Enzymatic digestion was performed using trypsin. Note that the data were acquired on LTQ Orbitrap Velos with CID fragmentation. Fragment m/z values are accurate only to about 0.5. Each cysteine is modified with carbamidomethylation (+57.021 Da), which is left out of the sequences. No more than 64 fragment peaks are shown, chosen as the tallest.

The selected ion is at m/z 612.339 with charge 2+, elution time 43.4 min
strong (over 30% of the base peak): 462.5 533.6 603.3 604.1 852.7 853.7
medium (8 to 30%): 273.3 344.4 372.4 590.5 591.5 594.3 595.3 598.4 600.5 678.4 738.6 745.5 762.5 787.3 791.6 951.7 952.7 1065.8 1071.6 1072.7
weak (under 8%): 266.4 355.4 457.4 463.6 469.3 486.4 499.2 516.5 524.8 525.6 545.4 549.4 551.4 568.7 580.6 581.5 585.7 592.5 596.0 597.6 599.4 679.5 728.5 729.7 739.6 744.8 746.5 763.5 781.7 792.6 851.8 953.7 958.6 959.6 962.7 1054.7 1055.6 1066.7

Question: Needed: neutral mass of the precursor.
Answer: Neutral mass = 2 × (m/z − 1.00728) = 1222.663 Da.

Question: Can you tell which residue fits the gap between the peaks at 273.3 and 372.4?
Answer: With a residue mass of 99.1, valine (V) matches the gap of 99.1.

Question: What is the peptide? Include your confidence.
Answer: SANVNEFPVLK[Label:13C(6)] 0.99

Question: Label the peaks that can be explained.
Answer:
  852.7 y7
  533.6 y9(2+)
  603.3 precursor-18(2+)
  462.5 y4
  853.7 y7 M+1
  762.5 b7
  372.4 b4
  598.4 b6-17
  738.6 y6
  745.5 b7-17
  1071.6 b10
  951.7 y8
  344.4 a4
  1072.7 b10 M+1
  273.3 b3
  1065.8 y9
  952.7 y8 M+1
  1054.7 b10-17
  763.5 b7 M+1
  958.6 b9
  463.6 y4 M+1
  739.6 y6 M+1
  266.4 y2
  746.5 b7-17 M+1
  486.4 b5
  599.4 b6-17 M+1
  469.3 b5-17
  1066.7 y9 M+1
  959.6 b9 M+1
  1055.6 b10-17 M+1
  355.4 b4-17

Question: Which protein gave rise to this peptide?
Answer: Exportin-2 (CSE1L, P55060), residues 471 to 481.

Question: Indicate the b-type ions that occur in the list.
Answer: b3, b4, b5, b7, b9 and b10.

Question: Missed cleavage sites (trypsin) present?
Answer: No missed sites.